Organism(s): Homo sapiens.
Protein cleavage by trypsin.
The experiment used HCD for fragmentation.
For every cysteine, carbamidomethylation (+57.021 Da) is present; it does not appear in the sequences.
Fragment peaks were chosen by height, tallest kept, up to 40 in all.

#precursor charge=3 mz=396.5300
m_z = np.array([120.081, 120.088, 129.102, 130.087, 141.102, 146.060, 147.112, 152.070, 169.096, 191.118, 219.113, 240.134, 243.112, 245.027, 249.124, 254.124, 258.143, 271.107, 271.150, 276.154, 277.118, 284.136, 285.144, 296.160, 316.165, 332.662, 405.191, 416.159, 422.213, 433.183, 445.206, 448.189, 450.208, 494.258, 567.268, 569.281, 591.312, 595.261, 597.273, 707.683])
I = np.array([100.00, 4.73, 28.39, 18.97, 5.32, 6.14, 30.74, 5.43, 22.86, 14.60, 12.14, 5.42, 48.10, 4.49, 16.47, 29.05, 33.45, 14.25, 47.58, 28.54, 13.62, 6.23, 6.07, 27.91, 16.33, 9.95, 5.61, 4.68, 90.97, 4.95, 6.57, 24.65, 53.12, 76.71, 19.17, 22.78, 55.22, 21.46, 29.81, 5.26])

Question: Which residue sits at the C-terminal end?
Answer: Lysine (K)

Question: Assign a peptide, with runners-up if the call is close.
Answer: [+43.0058]-SRYFPAFEK
ID confidence: confident, 98%
Alternatives: none close

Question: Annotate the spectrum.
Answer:
- 120.081: immonium F
- 129.102: y1-18
- 130.087: y1-17
- 141.102: int. PA-28
- 147.112: y1
- 169.096: int. PA
- 191.118: int. AF-28
- 219.113: int. AF
- 249.124: int. FE-28
- 258.143: y2-18
- 276.154: y2
- 277.118: int. FE
- 296.160: y5^2
- 316.165: int. FPA
- 422.213: a3
- 433.183: b3-17
- 445.206: int. PAFE
- 450.208: b3
- 494.258: y4
- 569.281: a4
- 591.312: y5
- 597.273: b4

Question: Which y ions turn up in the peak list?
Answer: y1, y2, y4 and y5.

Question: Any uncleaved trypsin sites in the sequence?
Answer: missed=1; after R2.